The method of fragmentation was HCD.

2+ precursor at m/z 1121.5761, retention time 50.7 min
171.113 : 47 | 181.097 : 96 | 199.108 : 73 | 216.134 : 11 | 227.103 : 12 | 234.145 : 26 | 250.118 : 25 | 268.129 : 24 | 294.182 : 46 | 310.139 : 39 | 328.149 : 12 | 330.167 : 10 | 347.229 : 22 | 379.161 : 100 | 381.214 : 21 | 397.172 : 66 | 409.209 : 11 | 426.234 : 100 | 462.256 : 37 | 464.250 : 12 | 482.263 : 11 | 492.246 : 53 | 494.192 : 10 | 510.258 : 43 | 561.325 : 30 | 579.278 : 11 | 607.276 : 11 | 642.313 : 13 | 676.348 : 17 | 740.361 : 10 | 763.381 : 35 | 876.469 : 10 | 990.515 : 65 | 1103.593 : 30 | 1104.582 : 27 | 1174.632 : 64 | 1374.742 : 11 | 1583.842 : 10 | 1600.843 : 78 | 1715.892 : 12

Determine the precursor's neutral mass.
It is 2241.138 Da, since (m/z − 1.00728) × 2 gives that value.

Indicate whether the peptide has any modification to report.
No.

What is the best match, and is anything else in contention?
{"ESPTLNPETVAINLSDVDLSK": "confident, 99%"}

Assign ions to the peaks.
- 171.113: int VA
- 181.097: int PT-H2O
- 199.108: int PT
- 216.134: y2-H2O
- 227.103: int PE
- 234.145: y2
- 310.139: int PET-H2O
- 328.149: int PET
- 330.167: int ETV
- 347.229: y3
- 397.172: b4-H2O
- 426.234: int PTLN
- 462.256: y4
- 510.258: b5-H2O
- 561.325: y5
- 642.313: b6
- 676.348: y6
- 763.381: y7
- 876.469: y8
- 990.515: y9
- 1103.593: y10
- 1174.632: y11
- 1374.742: y13
- 1600.843: y15

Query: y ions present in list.
y2, y3, y4, y5, y6, y7, y8, y9, y10, y11, y13 and y15.